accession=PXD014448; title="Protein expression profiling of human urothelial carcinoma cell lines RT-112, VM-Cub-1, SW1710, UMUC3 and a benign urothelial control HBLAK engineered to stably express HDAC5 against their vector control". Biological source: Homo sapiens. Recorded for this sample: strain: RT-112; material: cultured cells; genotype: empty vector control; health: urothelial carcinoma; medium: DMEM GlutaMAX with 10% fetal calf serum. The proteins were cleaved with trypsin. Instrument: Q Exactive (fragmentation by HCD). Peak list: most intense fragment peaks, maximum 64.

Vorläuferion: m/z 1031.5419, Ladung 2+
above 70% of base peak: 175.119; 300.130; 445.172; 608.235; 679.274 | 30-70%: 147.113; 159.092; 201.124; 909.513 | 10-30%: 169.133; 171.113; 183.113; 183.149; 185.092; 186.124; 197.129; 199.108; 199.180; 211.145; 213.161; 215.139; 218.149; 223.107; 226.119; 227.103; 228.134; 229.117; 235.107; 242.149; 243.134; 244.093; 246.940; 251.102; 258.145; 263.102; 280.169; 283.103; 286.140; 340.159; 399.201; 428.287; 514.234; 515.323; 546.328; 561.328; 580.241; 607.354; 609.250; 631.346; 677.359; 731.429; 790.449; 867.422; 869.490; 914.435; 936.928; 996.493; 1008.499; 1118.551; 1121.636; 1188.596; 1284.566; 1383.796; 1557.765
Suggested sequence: Q(-17.03)AFDYAYVVLSHAVSPIAK
How sure: weak, 40%
Competing matches: NGQVELNEFLQLMSAIQK [very weak, 25%]
Peak annotations, taking the likeliest candidate:
ion	m/z
b4	445.17
b6	679.27
b5	608.24
y2-NH3	201.12
y1	147.11
y9	909.51
y4	428.29
y2	218.15
y13	1383.80
internal-AVS	258.15
a5	580.24
y5	515.32